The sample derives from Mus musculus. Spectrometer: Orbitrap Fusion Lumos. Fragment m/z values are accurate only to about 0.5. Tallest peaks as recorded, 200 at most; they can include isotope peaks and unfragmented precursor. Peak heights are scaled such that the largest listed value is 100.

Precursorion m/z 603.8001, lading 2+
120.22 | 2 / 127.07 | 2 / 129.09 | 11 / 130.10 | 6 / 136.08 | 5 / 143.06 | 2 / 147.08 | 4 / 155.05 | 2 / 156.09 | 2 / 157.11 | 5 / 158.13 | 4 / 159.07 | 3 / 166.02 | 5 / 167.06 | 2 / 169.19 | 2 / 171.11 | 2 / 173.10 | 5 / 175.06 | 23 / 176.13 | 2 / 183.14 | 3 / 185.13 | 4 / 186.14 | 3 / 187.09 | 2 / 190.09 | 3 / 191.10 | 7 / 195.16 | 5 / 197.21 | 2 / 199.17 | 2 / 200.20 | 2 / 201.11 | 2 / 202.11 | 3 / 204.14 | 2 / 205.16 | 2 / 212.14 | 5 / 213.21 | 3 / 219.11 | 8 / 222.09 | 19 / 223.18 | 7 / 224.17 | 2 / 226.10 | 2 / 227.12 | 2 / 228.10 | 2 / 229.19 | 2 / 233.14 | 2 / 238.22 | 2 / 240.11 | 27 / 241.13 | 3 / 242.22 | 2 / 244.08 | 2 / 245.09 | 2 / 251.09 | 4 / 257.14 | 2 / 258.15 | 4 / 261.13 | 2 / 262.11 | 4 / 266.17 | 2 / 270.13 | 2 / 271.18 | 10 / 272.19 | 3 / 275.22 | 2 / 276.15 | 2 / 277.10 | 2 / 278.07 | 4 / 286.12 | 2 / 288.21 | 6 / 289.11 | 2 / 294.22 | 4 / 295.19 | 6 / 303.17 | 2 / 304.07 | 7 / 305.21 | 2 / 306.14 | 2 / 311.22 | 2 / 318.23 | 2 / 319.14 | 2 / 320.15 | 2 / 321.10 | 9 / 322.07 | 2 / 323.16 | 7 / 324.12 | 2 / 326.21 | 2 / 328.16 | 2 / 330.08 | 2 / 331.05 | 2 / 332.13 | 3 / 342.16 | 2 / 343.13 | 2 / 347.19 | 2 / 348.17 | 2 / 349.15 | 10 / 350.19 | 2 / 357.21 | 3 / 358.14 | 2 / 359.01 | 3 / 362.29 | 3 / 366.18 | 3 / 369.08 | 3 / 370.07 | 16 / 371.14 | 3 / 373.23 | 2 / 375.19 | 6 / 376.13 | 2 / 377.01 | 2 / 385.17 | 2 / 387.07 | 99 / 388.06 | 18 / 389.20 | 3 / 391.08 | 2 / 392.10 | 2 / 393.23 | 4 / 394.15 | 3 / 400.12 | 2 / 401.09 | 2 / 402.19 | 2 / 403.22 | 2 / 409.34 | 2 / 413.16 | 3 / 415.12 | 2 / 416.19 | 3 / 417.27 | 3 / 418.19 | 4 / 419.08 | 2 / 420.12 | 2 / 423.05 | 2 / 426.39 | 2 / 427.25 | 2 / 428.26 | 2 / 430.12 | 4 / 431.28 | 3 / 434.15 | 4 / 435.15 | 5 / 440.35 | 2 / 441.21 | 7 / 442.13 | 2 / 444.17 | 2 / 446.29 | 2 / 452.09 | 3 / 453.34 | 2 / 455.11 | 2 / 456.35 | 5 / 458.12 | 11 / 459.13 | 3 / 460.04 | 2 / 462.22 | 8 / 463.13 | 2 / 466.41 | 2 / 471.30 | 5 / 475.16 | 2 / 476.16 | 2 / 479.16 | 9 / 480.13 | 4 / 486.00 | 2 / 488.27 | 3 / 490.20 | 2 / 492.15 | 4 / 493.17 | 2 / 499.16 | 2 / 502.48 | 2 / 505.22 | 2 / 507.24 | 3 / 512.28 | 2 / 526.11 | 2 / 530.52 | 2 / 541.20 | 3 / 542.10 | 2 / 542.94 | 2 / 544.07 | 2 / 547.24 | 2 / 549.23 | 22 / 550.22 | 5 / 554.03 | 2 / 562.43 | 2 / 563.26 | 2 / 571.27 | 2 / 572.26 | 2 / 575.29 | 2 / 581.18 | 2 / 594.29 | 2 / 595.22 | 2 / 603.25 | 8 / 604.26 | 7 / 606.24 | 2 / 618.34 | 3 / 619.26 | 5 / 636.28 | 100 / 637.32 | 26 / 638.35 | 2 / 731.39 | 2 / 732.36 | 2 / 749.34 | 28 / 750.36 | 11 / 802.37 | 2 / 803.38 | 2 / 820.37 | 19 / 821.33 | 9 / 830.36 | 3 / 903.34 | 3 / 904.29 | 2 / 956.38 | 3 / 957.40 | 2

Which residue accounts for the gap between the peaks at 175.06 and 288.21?
The gap comes to 113.15. The residue that fits is leucine or isoleucine (L/I), residue mass 113.08.

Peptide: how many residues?
Residues: 11.

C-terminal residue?
That is arginine (R).

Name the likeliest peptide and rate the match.
[-18.0106]-EQM[+15.9949]AISGGFIR
Confidence: confident, 99%

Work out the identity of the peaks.
175.06	y(1)
288.21	y(2)
435.15	y(3)
492.15	y(4)
549.23	y(5)
636.28	y(6)
749.34	y(7)
820.37	y(8)
240.11	b(2)
387.07	b(3)
458.12	b(4)
271.18	y(2)-NH3
418.19	y(3)-NH3
619.26	y(6)-NH3
731.39	y(7)-H2O
222.09	b(2)-H2O
369.08	b(3)-H2O
370.07	b(3)-NH3
212.14	a(2)
430.12	a(4)
371.14	b(3)-NH3 M+1
388.06	b(3) M+1
459.13	b(4) M+1
550.22	y(5) M+1
637.32	y(6) M+1
750.36	y(7) M+1
821.33	y(8) M+1

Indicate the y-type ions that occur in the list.
y1, y2, y3, y4, y5, y6, y7 and y8.

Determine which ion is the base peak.
m/z: 636.28 | Ion: y(6) | Description: the last 6 residues (SGGFIR), charge 1+

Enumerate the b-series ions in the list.
b2, b3 and b4.